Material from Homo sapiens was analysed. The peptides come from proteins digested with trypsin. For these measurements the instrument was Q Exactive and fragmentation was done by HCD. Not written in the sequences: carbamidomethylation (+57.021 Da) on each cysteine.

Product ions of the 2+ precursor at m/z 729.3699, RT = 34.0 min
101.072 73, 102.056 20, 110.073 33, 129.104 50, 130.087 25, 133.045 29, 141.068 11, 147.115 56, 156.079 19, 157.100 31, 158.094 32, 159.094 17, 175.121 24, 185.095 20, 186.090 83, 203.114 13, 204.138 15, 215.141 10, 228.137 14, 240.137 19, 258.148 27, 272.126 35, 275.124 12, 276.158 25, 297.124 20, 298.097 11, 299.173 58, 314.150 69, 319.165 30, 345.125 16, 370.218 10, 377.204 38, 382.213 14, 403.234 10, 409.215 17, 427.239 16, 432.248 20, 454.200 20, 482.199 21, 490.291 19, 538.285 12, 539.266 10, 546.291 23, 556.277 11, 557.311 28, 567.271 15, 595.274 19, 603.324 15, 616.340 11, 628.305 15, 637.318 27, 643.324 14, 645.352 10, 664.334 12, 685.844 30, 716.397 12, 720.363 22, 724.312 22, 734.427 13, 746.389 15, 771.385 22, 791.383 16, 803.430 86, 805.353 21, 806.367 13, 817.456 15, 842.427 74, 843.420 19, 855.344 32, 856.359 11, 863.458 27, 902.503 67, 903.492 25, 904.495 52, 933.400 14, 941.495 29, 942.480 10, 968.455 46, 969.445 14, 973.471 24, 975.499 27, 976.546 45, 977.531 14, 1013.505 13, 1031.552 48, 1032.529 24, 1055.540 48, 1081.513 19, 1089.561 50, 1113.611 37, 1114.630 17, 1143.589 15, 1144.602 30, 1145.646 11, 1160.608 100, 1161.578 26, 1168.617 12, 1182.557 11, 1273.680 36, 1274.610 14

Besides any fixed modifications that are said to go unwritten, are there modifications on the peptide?
No, none.

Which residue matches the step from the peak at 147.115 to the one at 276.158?
Measured gap 129.043 versus residue mass 129.043: a match to glutamate (E).

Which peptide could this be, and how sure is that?
SPCHIEMILTEK
Certainty: 0.99

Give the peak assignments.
{"y1": 147.115, "y2": 276.158, "y3": 377.204, "y4": 490.291, "y6": 734.427, "y7": 863.458, "y8": 976.546, "y9": 1113.611, "y9 2+": 557.311, "y10 2+": 637.318, "y11 2+": 685.844, "b2": 185.095, "b3": 345.125, "b5": 595.274, "b6": 724.312, "b7": 855.344, "b8": 968.455, "b9": 1081.513, "b10": 1182.557, "y1-H2O": 129.104, "y1-NH3": 130.087, "y2-H2O": 258.148, "y6-H2O": 716.397, "y10-H2O 2+": 628.305, "a2": 157.100, "a5": 567.271, "parent-H2O 2+": 720.363, "Imm-E": 102.056, "Imm-H": 110.073, "Imm-C(cam)": 133.045}

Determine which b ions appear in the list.
b2, b3, b5, b6, b7, b8, b9 and b10.

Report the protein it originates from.
Large ribosomal subunit protein uL22 (RPL17, P18621), residues 142 to 153.

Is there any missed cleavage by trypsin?
None were missed.

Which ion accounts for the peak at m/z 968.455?
m/z 968.455 is due to b8, that is, the first 8 residues (SPCHIEMI), charge 1+.